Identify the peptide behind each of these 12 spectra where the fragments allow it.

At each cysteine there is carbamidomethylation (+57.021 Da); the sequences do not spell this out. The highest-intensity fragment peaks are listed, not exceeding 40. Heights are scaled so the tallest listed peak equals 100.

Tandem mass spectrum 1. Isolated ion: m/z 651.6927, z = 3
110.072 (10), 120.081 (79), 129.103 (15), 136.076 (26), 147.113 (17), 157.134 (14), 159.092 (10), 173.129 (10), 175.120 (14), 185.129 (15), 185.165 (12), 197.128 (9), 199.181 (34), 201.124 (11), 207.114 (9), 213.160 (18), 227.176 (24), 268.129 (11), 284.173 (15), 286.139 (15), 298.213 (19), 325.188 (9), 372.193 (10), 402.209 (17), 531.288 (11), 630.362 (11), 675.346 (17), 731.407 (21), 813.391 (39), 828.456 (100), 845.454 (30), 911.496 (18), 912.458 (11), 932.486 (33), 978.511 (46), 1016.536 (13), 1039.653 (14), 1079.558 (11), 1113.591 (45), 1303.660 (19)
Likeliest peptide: AALSVLDGIPSTPTVENLR
Match probability: 0.90
Assignments: 175.120 y1 | 531.288 y4 | 630.362 y5 | 731.407 y6 | 828.456 y7 | 1016.536 y9 | 1113.591 y10 | 911.496 y8-H2O | 325.188 b4-H2O | 286.139 int LDG

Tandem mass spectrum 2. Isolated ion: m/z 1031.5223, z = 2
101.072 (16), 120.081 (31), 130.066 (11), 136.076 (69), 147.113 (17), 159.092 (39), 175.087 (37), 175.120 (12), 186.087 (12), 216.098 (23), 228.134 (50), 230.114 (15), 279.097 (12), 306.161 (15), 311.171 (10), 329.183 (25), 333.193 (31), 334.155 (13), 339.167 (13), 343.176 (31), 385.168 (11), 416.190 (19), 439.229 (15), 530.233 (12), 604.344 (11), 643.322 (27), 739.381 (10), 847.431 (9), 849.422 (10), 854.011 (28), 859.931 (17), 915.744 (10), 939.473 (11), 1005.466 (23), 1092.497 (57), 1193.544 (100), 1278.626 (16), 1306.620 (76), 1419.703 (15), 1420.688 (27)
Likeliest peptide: QVTTISPVTASGASVGDSAGTR
Match probability: 0.60
Assignments: 175.120 y1 | 333.193 y3 | 849.422 y9 | 228.134 b2 | 329.183 b3 | 311.171 b3-H2O | 101.072 a1

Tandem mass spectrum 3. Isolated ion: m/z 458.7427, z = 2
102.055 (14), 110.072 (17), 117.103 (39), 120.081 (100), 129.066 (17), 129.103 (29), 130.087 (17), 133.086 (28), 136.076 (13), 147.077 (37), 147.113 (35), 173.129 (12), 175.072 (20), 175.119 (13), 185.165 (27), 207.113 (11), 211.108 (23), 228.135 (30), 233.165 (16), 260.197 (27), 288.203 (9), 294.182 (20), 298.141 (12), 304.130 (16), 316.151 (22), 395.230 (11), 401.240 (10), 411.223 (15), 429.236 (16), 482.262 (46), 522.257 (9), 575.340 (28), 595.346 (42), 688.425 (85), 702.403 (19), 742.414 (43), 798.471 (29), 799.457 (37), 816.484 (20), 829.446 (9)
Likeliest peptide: SSFLSTFK
Match probability: 0.99
Assignments: 147.113 y1 | 294.182 y2 | 395.230 y3 | 482.262 y4 | 595.346 y5 | 742.414 y6 | 829.446 y7 | 175.072 b2 | 522.257 b5 | 129.103 y1-H2O | 130.087 y1-NH3 | 304.130 b3-H2O | 147.077 a2 | 120.081 immonium F

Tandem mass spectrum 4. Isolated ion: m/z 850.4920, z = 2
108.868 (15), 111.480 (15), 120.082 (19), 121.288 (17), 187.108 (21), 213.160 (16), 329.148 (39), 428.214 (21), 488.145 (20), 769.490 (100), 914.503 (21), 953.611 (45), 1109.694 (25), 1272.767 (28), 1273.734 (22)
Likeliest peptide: DVNVYGVAIPTILGIR
Match probability: 0.90
Assignments: 769.490 y7 | 953.611 y9 | 1109.694 y11 | 1272.767 y12 | 329.148 b3 | 428.214 b4 | 187.108 a2

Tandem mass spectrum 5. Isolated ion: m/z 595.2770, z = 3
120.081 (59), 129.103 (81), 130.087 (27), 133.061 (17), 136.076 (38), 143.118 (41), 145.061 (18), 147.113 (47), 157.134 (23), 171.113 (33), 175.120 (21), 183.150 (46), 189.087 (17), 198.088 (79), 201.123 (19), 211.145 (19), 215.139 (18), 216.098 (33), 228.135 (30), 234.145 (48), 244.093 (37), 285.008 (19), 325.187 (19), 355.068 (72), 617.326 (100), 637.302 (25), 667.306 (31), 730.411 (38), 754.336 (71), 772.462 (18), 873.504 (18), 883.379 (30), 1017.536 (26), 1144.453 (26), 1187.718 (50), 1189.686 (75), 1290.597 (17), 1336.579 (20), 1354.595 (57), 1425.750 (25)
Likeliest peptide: GSALTPINM[+15.9949]ESGNFDSK
Match probability: 0.99
Assignments: 147.113 y1 | 234.145 y2 | 667.306 y6 | 754.336 y7 | 883.379 y8 | 1144.453 y10 | 1354.595 y12 | 145.061 b2 | 216.098 b3 | 129.103 y1-H2O | 130.087 y1-NH3 | 1290.597 y12-CH4SO | 1336.579 y12-H2O | 198.088 b3-H2O | 325.187 int PIN | 120.081 immonium F

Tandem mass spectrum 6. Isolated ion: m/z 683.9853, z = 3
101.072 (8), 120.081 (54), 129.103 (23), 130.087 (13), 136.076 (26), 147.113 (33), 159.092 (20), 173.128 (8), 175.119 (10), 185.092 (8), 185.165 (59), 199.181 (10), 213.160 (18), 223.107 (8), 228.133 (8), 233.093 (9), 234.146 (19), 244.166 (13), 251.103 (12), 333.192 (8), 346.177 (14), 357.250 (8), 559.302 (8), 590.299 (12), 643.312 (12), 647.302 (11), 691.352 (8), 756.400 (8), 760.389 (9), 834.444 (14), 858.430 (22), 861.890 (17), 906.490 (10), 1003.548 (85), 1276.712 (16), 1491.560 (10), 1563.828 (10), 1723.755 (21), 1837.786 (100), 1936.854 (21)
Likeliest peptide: IVDGWDEMDRELEDLSK
Match probability: 0.90
Assignments: 147.113 y1 | 234.146 y2 | 861.890 y14²⁺ | 1837.786 y15 | 1936.854 y16 | 213.160 b2 | 129.103 y1-H2O | 130.087 y1-NH3 | 185.165 a2 | 159.092 immonium W

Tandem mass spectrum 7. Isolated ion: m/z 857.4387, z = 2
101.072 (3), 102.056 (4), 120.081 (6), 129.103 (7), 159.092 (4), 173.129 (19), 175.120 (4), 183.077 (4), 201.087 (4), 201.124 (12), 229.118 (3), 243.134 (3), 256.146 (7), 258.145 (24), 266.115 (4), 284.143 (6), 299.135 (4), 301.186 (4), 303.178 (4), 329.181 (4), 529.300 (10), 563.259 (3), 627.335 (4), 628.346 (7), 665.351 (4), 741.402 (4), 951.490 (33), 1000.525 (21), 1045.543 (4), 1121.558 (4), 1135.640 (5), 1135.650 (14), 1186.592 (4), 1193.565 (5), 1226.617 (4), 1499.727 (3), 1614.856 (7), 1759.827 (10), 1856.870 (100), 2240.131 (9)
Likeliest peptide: IEGDLWPVGATAIEDK
Match probability: 0.60
Assignments: 1000.525 y10 | 1186.592 y11 | 243.134 b2 | 129.103 y1-H2O | 1121.558 b11-H2O | 102.056 immonium E | 159.092 immonium W

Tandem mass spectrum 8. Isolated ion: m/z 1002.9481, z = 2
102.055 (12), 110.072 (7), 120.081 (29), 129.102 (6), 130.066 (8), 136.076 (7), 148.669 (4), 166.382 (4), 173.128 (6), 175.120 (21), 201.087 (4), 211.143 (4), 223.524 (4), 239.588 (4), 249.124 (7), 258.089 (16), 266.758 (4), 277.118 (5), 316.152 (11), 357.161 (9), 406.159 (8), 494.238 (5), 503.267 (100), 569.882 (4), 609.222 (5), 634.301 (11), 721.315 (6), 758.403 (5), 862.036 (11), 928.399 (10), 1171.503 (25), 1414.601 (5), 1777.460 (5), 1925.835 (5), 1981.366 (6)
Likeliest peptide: SDIFEEIGWYMMPCVK
Match probability: 0.90
Assignments: 503.267 y4 | 634.301 y5 | 928.399 y7 | 1171.503 y9 | 316.152 b3 | 721.315 b6 | 129.102 y1-H2O | 249.124 int FE-CO | 258.089 int PC | 277.118 int FE | 357.161 int PCV | 406.159 int FEE | 102.055 immonium E | 120.081 immonium F | 136.076 immonium Y

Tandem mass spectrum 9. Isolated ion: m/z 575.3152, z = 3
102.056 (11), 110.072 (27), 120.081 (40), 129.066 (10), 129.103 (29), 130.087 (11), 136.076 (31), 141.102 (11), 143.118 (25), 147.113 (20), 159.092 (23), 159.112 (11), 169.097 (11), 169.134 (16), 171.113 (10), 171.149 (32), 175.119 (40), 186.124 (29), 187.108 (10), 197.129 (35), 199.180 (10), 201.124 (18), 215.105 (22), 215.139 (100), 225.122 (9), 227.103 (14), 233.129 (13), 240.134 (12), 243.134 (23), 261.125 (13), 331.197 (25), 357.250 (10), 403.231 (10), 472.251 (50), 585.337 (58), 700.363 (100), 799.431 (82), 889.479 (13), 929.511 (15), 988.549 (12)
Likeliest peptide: VVDTALHVVNTTLEGR
Match probability: 0.60
Not ruled out: TVISLMKTNEITM[+15.9949]VK (confidence 0.10)
Assignments under the best match: 175.119 y1 | 889.479 y8 | 988.549 y9 | 171.149 a2 | 102.056 immonium E | 110.072 immonium H

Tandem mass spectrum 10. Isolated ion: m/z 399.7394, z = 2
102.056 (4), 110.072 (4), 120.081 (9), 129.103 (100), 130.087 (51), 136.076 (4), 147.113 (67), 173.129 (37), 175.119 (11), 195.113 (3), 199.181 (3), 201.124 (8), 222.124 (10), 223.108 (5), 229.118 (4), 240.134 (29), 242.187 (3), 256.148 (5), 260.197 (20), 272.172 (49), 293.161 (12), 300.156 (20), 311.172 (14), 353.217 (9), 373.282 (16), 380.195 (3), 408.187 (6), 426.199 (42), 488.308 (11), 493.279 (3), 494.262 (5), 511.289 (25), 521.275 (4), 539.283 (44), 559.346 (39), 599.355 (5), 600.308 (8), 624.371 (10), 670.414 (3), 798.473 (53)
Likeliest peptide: [-17.0265]-QKADIIK
Match probability: 0.99
Assignments: 147.113 y1 | 260.197 y2 | 373.282 y3 | 488.308 y4 | 559.346 y5 | 240.134 b2 | 311.172 b3 | 426.199 b4 | 539.283 b5 | 129.103 y1-H2O | 130.087 y1-NH3 | 242.187 y2-H2O | 670.414 y6-NH3 | 222.124 b2-H2O | 223.108 b2-NH3 | 293.161 b3-H2O | 408.187 b4-H2O | 521.275 b5-H2O | 511.289 a5 | 798.473 precursor | 201.124 int DI-CO | 229.118 int DI | 300.156 int ADI

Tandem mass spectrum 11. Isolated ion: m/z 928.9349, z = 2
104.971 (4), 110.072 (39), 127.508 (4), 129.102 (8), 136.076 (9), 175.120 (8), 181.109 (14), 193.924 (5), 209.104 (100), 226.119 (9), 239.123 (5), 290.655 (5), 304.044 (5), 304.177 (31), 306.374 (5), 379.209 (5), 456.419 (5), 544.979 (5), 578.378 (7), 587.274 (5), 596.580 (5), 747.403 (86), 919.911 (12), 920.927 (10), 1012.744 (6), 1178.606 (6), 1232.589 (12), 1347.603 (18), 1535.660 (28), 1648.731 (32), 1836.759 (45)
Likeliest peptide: HAIGMDNTSLYYSAGTR
Match probability: 0.90
Assignments: 175.120 y1 | 1232.589 y11 | 1347.603 y12 | 1535.660 y14 | 1648.731 y15 | 209.104 b2 | 379.209 b4 | 304.177 b3-H2O | 181.109 a2 | 919.911 precursor-H2O²⁺ | 110.072 immonium H | 136.076 immonium Y

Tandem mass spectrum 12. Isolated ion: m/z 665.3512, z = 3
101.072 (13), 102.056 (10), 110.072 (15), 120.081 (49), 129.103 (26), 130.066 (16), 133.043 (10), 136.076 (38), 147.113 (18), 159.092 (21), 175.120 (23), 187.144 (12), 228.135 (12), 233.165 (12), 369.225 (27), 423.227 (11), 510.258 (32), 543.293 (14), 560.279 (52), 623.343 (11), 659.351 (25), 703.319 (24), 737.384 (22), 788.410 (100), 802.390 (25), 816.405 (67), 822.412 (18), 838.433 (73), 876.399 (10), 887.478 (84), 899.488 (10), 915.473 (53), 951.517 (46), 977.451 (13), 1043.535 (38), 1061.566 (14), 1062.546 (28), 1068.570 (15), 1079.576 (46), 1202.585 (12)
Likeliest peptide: RKEECLVQITNISFEK
Match probability: 0.99
Assignments: 147.113 y1 | 423.227 y3 | 510.258 y4 | 623.343 y5 | 737.384 y6 | 838.433 y7 | 951.517 y8 | 1079.576 y9 | 543.293 b4 | 703.319 b5 | 816.405 b6 | 915.473 b7 | 1043.535 b8 | 129.103 y1-H2O | 1061.566 y9-H2O | 1062.546 y9-NH3 | 788.410 a6 | 887.478 a7 | 659.351 precursor-H2O³⁺ | 228.135 int VQ | 101.072 immonium Q | 102.056 immonium E | 120.081 immonium F | 133.043 immonium C(cam)

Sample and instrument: The sample was obtained from Trypanosoma brucei. The peptides result from digestion with trypsin. Acquired on Q Exactive. Fragment peaks have been charge-reduced to 1+ wherever their charge could be determined.